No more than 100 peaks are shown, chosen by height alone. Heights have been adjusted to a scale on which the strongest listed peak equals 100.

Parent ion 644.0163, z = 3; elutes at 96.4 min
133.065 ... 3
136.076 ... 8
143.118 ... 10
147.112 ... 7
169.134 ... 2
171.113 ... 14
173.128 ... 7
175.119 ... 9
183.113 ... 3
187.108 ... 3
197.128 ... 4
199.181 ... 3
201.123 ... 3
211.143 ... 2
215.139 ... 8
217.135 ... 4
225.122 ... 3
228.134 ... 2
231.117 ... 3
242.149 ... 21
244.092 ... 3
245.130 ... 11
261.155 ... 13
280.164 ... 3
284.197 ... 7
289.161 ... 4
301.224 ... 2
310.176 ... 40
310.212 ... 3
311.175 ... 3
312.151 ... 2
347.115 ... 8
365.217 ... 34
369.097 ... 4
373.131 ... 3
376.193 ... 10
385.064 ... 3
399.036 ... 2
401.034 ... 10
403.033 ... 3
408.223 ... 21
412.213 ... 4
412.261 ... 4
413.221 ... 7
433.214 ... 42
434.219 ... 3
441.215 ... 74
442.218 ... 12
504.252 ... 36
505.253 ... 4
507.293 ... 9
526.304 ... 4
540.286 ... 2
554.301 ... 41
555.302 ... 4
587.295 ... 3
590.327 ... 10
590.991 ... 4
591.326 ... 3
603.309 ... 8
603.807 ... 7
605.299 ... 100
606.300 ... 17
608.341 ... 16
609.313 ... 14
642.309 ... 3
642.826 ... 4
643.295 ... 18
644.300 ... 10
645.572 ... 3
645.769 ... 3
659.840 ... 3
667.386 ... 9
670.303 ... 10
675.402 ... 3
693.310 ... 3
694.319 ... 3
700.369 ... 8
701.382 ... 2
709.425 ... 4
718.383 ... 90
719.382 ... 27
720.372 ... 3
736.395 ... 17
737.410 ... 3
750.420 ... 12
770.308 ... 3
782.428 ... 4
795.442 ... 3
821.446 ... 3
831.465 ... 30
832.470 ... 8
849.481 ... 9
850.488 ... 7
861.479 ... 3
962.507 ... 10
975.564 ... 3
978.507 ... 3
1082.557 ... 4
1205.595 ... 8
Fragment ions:
m/z 175.12: y1
m/z 289.16: y3
m/z 376.19: y4
m/z 433.21: y5
m/z 504.25: y6
m/z 605.30: y7
m/z 718.38: y8
m/z 831.47: y9
m/z 962.51: y10
m/z 821.45: b16²⁺
m/z 587.30: y7-H2O
m/z 700.37: y8-H2O
m/z 434.22: y5 M+1
m/z 505.25: y6 M+1
m/z 606.30: y7 M+1
m/z 719.38: y8 M+1
m/z 832.47: y9 M+1
Leading candidate: SFPPGRQVVMLLTAGSGGR
Match confidence: 98%
Other contenders: none in contention
PTMs: none
Elemental formula: C84H140N26O24S
Monoisotopic mass: 1929.0255 Da
Precursor mass error: +0.8 ppm
Backbone bonds with an ion: 9 of 18
Measured neutral mass: 1929.027 Da
Further peaks fit a co-eluting peptide: AVLQPSINEEIQTVFNK, 3+, precursor 644.01. Ions: y1 147.11, b2 171.11, y2 261.16, b3 284.20, y3 408.22, y4 507.29, y5 608.34, b7 709.43, y6 736.40, y7 849.48

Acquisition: Taxonomy: Homo sapiens. Frag. method: HCD.